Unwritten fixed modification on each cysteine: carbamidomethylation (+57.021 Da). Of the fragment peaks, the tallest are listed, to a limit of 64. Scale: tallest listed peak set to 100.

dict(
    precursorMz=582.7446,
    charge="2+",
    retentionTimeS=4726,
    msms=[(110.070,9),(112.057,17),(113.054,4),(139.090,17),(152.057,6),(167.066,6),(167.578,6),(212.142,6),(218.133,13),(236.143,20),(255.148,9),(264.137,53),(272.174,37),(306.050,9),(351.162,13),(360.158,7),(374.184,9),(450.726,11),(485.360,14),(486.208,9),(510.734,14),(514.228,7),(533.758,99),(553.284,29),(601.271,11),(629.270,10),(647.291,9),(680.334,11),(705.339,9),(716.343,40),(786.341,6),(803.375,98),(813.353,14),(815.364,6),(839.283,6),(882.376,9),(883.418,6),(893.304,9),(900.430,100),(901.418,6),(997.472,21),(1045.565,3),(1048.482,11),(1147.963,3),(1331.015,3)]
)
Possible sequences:
1) S(+79.97)PPSYGSHPR [high]
Modifications: phosphorylation on S1; Elemental formula: C47H70N15O18P; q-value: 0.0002; Measured neutral mass: 1163.475 Da
Fragment assignments: 110.07 imm H | 255.15 y2-NH3 | 264.14 b3-H3PO4 | 272.17 y2 | 351.16 b4-H3PO4 | 450.73 y8++ | 514.23 b5-H3PO4 | 533.76 precursor-H3PO4++ | 553.28 y5 | 629.27 int(PSYGSH) | 716.34 y6 | 786.34 y7-NH3 | 803.38 y7 | 883.42 y8-NH3 | 893.30 b8 | 900.43 y8 | 997.47 y9

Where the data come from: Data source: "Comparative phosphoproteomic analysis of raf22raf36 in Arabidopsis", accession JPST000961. The biological source of the sample is Arabidopsis thaliana. The study examines how the Raf-like kinases Raf36 and Raf22, which act downstream of SnRK2 kinases, shape abscisic acid (ABA) signalling in Arabidopsis. Phosphoproteomes of wild-type and raf22raf36-1 double mutant plants were compared to find proteins phosphorylated downstream of these kinases. The protein sample was treated with trypsin for digestion. Instrument | TripleTOF 5600.